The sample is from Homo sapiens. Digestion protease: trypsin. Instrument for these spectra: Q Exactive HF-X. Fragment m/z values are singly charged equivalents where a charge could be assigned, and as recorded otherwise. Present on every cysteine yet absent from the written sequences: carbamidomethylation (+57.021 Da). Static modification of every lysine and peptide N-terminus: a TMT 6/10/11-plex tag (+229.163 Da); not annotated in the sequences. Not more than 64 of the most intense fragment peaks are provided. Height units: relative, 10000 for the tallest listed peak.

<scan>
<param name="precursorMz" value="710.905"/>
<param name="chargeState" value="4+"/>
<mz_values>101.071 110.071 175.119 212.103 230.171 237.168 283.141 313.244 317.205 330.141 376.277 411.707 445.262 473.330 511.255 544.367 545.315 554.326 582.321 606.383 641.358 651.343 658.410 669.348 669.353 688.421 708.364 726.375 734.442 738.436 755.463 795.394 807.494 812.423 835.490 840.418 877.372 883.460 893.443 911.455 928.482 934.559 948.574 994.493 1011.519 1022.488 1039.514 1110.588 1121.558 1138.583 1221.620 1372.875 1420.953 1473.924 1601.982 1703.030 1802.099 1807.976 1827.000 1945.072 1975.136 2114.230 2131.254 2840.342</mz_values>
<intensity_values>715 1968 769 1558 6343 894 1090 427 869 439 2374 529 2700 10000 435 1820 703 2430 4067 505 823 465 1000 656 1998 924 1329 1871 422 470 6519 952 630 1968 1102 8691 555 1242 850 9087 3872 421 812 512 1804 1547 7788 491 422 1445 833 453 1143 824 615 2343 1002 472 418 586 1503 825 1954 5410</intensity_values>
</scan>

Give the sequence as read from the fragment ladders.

For precursor m/z 710.905 and charge 4+: neutral mass 2839.591 Da.

Start at 19.018 (water plus a proton) and follow the y series from the C-terminus:
y1 376.277: +357.259 = K(+229.16)
y2 473.330: +97.053 = P
y3 544.367: +71.037 = A
y4 658.410: +114.043 = N
y5 755.463: +97.053 = P
y ion 1372.875: +617.412 = a gap that this step does not resolve
y ion 1473.924: +101.049 = T
y ion 1601.982: +128.058 = Q
y ion 1703.030: +101.048 = T
y ion 1802.099: +99.069 = V
Delta mass, final y ion to intact peptide (MH+): 1038.50 = a gap that this step does not resolve

The b-ion series, read from the N-terminus, with a start of 1.007 (one proton):
b1 317.205: +316.198 = S with the terminal +229.16
b2 445.262: +128.057 = Q
b3 582.321: +137.059 = H
b4 669.353: +87.032 = S
b5 726.375: +57.022 = G
b6 840.418: +114.043 = N
b7 911.455: +71.037 = A
b8 1039.514: +128.059 = Q
b9 1138.583: +99.069 = V

What the steps support is SQHSGNAQVTQT[gap 617.412]PNAPK; they leave the rest open.

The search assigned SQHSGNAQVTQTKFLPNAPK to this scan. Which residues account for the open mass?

Gap 617.412 -> K(+229.16)FL (617.410)
The whole peptide comes to 2839.591 Da, against 2839.591 measured.

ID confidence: 99%
Fragment annotation: immonium Q 101.071, immonium H 110.071, internal PN 212.103, cleaved tag 230.171, y(2)^2 237.168, internal PNA 283.141, b(1) 317.205, internal SGNA 330.141, y(1) 376.277, b(6)-H2O^2 411.707, b(2) 445.262, y(2) 473.330, b(8)-H2O^2 511.255, y(3) 544.367, a(3) 554.326, b(3) 582.321, internal TKF 606.383, a(4) 641.358, b(4)-H2O 651.343, y(4) 658.410, b(4) 669.353, internal TQTK 688.421, b(5)-H2O 708.364, b(5) 726.375, internal QTKF 734.442, y(5)-NH3 738.436, y(5) 755.463, a(6) 812.423, b(6) 840.418, a(7) 883.460, b(7)-H2O 893.443, b(7) 911.455, a(8) 1011.519, b(8)-NH3 1022.488, b(8) 1039.514, a(9) 1110.588, b(9)-NH3 1121.558, b(9) 1138.583, b(10)-H2O 1221.620, y(8) 1372.875, y(9) 1473.924, y(10) 1601.982, y(11) 1703.030, y(12) 1802.099, b(13)-H2O 1807.976